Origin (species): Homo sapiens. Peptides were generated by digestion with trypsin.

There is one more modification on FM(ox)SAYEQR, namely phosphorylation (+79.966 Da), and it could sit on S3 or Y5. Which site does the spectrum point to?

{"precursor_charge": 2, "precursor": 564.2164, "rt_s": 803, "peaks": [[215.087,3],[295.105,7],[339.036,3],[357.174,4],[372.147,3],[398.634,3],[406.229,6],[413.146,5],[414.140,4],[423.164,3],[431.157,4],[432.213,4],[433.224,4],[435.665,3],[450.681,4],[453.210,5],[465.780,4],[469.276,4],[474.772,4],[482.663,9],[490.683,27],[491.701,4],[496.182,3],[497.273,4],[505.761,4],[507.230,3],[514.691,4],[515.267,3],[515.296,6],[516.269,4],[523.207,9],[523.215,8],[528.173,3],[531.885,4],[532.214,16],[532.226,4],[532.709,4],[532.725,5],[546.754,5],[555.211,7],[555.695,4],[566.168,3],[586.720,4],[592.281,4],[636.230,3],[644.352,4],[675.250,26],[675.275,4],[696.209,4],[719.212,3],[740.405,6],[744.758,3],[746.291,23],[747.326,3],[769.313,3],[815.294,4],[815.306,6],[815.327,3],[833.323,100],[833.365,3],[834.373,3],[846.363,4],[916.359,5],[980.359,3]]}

The site turns out to be Y5: FM(ox)SAY(ph)EQR. The evidence from y4 at 675.250 and y5 at 746.291 fits Y5 and not S3.

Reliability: very high, 99%
Annotation:
y4	675.25
y5 +A	746.29
y6 +S	833.32
y7 +M(ox)	980.36
y7 2+	490.68
b5	696.21
y6-H2O	815.31
y7-CH4SO	916.36
precursor-CH4SO 2+	532.21
precursor-H2O 2+	555.21